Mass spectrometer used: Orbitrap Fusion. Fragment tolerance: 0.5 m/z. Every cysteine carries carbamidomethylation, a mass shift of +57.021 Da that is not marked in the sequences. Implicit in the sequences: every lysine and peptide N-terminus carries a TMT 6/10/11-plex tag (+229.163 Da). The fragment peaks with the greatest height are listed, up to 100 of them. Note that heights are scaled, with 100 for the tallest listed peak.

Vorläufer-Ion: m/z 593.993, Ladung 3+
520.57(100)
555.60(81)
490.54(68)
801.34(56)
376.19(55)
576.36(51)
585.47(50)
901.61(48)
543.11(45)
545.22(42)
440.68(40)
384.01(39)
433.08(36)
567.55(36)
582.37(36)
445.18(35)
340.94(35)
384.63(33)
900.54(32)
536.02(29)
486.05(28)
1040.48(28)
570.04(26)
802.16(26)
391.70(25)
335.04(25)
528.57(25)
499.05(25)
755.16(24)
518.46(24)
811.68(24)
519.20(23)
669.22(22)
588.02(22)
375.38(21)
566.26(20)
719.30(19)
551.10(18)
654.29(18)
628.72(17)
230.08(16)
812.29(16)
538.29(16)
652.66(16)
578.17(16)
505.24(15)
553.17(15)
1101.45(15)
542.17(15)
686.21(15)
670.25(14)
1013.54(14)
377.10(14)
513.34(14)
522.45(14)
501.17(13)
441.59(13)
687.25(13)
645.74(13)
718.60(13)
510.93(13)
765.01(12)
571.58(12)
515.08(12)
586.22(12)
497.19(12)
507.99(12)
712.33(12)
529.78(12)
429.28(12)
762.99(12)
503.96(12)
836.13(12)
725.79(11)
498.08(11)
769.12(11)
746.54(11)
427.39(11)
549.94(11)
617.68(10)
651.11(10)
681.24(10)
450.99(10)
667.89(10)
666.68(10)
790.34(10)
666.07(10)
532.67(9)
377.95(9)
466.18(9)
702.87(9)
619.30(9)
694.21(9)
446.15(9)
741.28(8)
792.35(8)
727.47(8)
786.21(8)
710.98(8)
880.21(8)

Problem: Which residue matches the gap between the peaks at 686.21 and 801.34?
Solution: For a gap of 115.13, the match is aspartate (D), with residue mass 115.03.

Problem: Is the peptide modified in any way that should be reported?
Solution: Yes, report phosphorylation on S10.

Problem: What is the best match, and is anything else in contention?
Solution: ITLEDVISHS(+79.97)K, 95%

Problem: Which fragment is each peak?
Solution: 490.54 y6++, 801.34 b5, 376.19 y1, 543.11 y2, 440.68 y5++, 582.37 y3-H3PO4, 445.18 y2-H3PO4, 900.54 b6, 802.16 b5 iso1, 669.22 y4-H3PO4 or y9++, 719.30 y10++, 686.21 b4, 1013.54 b7, 377.10 y1 iso1, 702.87 b10++, 619.30 b9++, 446.15 y2-H3PO4 iso1